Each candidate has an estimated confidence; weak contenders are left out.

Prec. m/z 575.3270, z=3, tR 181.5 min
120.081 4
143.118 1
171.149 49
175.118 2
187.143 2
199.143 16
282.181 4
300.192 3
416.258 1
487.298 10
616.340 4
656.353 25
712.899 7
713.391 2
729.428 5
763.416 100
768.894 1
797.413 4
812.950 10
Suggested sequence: VVTLPRVDDLEAAIGR
Estimated confidence: 99%
Alternative assignments: none
Modifications: none
Backbone bonds with an ion: 9 of 15
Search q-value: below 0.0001
Observed mass: 1722.959 Da
Peak labels: y1 175.118; y4 416.258; y5 487.298; y6 616.340; y7 729.428; y12^2 656.353; y13^2 712.899; y14^2 763.416; y15^2 812.950; b2 199.143; b3 300.192; b3-H2O 282.181; a2 171.149

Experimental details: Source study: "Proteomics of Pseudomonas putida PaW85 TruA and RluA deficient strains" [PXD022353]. Source species: Pseudomonas putida KT2440. The sample: strain: PaW85 (KT2440 isogenic); material: whole cells; genotype: wild type; medium: M9 glucose + casamino acids; time: mid-log phase. Proteins were proteolysed with trypsin. Acquisition instrument: LTQ Orbitrap XL.